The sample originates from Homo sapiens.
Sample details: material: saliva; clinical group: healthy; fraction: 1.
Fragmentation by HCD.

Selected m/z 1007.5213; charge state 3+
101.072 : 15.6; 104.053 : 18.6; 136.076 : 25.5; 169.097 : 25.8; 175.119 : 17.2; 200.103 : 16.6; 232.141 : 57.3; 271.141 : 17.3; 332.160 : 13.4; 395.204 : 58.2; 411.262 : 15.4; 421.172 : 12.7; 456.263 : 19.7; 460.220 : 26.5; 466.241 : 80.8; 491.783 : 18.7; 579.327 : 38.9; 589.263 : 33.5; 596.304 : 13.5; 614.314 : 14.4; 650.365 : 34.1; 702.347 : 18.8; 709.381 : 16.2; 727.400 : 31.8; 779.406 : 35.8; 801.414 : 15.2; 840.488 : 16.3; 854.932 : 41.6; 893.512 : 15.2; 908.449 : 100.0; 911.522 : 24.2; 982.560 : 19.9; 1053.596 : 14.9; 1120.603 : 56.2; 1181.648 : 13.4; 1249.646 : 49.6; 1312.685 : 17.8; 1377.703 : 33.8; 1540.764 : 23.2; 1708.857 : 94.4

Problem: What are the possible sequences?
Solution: TTNPSLILAAAQMPAYQELVEEAIAYGR, high, 99%

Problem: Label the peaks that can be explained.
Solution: 101.072 (imm. Q); 104.053 (imm. M); 136.076 (imm. Y); 169.097 (internal-PA); 175.119 (y1); 200.103 (internal-AQ); 232.141 (y2); 271.141 (internal-AAQ); 332.160 (internal-PAY); 395.204 (y3); 411.262 (internal-PSLI); 421.172 (internal-YQE); 460.220 (internal-PAYQ); 466.241 (y4); 579.327 (y5); 589.263 (internal-PAYQE); 596.304 (b6-H2O); 614.314 (b6); 650.365 (y6); 702.347 (internal-PAYQEL); 727.400 (b7); 779.406 (y7); 840.488 (b8); 854.932 (y15++); 893.512 (b9-H2O); 908.449 (y8); 911.522 (b9); 982.560 (b10); 1053.596 (b11); 1120.603 (y10); 1181.648 (b12); 1249.646 (y11); 1312.685 (b13); 1377.703 (y12); 1540.764 (y13); 1708.857 (y15)

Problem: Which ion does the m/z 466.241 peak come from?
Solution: m/z 466.241 is identified as y4, representing the last 4 residues (AYGR), charge 1+.

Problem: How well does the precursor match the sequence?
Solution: That is an error of +3.2 ppm, since the calculated m/z is 1007.5181.

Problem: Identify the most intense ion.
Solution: It is y8 at m/z 908.449: the last 8 residues (EEAIAYGR), charge 1+.

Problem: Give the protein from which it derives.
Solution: Transaldolase (TALDO1, P37837), residues 43 to 70.